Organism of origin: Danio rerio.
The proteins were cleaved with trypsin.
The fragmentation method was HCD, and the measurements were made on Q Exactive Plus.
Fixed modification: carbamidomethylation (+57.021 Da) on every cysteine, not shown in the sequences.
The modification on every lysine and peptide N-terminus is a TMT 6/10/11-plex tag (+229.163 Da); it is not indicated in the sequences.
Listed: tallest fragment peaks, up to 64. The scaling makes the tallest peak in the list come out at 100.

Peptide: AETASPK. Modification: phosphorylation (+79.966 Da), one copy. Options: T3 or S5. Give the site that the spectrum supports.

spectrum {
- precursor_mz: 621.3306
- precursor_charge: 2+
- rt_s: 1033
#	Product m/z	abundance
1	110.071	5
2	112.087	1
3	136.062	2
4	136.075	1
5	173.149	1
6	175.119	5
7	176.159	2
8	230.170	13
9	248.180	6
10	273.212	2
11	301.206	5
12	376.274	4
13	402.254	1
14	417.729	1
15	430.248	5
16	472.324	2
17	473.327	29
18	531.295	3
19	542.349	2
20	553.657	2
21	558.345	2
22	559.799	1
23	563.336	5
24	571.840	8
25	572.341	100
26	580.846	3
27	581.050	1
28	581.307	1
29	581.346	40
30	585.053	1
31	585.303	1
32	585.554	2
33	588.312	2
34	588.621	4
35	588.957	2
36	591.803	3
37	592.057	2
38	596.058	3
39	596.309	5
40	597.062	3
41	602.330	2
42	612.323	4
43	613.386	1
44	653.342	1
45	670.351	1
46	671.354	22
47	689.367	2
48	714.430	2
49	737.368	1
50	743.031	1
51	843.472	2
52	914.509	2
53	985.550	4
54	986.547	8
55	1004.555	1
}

Take b3 at 531.295 and b4 at 602.330: this evidence fits S5 and not T3. Site = S5; peptide = AETAS(+79.97)PK.

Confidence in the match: almost certain, 99%
Assigned peaks: y1 376.274; y2 473.327; b1 301.206; b2 430.248; b3 531.295; b4 602.330; y3-98 542.349; y4-98 613.386; y5-98 714.430; y6-98 843.472; b5-98 671.354; a1 273.212; a2 402.254; prec-98^2 572.341; prec-18^2 612.323; cleaved tag 230.170